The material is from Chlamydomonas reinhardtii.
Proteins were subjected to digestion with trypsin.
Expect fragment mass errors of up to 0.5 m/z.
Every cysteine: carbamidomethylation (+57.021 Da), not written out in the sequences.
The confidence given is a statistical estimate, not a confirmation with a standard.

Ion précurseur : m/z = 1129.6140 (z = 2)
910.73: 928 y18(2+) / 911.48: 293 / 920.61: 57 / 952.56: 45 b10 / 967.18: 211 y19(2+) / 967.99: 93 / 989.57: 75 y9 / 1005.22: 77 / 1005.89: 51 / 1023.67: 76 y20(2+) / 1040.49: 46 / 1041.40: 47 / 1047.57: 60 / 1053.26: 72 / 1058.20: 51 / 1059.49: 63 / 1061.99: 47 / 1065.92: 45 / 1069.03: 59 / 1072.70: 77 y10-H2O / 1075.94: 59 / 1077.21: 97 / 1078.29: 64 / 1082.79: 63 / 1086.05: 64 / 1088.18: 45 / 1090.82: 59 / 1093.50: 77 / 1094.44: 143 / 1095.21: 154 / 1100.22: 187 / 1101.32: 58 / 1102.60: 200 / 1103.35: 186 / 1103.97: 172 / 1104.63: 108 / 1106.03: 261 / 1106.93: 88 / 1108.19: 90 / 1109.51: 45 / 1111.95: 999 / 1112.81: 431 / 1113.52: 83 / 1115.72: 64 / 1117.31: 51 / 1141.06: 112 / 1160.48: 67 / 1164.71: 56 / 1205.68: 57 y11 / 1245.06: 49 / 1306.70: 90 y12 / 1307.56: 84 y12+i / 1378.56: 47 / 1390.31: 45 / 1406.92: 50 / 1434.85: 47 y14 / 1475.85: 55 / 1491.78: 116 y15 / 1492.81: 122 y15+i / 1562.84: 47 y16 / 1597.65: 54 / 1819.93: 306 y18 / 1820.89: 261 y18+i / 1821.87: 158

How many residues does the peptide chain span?
22 residues.

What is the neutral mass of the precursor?
2257.213 Da [(m/z − 1.00728) × 2].

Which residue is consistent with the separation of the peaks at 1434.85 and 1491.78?
The residue mass of glycine (G) is 57.02, which matches the gap of 56.93.

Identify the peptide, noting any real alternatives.
1. LVLLPCAGGATDTFIAEAILGR: 99%

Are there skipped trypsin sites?
It has none.